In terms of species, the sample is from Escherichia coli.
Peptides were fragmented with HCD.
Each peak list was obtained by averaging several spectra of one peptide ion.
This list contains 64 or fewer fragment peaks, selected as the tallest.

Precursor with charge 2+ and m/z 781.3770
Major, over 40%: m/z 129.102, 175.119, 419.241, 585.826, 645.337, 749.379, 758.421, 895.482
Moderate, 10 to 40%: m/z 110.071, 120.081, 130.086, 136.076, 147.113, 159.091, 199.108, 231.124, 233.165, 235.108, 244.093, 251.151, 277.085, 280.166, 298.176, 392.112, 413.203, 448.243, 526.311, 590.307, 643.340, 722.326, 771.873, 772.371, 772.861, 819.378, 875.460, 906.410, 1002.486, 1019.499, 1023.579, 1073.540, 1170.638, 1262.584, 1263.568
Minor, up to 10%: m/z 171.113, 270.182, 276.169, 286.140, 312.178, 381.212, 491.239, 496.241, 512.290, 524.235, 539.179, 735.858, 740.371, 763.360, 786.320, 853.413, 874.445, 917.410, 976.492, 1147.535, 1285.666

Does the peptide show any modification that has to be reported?
Yes, this peptide has oxidation on M1 and deamidation on N3.

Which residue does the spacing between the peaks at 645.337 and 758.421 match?
A gap of 113.084 fits leucine or isoleucine (L/I), residue mass 113.084.

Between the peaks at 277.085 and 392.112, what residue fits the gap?
Observed difference: 115.027. Matching residue: asparagine (N) with deamidation. Residue mass: 115.027.

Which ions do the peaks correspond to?
- y1 +R, 175.119
- y3 +PF, 419.241
- y5 +PE, 645.337
- y6 +L, 758.421
- y7 +H, 895.482
- y7^2+, 448.243
- y8 +K, 1023.579
- y8^2+, 512.290
- y9 +F, 1170.638
- y9^2+, 585.826
- y10 +N[Deamidated], 1285.666
- y10^2+, 643.340
- b2 +M[Oxidation]E, 277.085
- b3 +N[Deamidated], 392.112
- b4 +F, 539.179
- b7 +KHL, 917.410
- b6-H2O, 786.320
- b7-CH4SO, 853.413
- parent-CH4SO^2+, 749.379
- parent-H2O^2+, 772.371
- parent-NH3^2+, 772.861
- internal HL, 251.151
- internal FK, 276.169
- internal FKHL, 526.311
- immonium H, 110.071
- immonium F, 120.081

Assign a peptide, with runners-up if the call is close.
M[Oxidation]EN[Deamidated]FKHLPEPFR (very high)

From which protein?
Tryptophanase (tnaA, P0A853), residues 1 to 12.

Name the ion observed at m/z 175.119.
The signal at m/z 175.119 corresponds to y1, namely the last residue (R), charge 1+.

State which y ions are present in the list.
y1, y3, y5, y6, y7, y8, y9 and y10.

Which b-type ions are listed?
b2, b3, b4 and b7.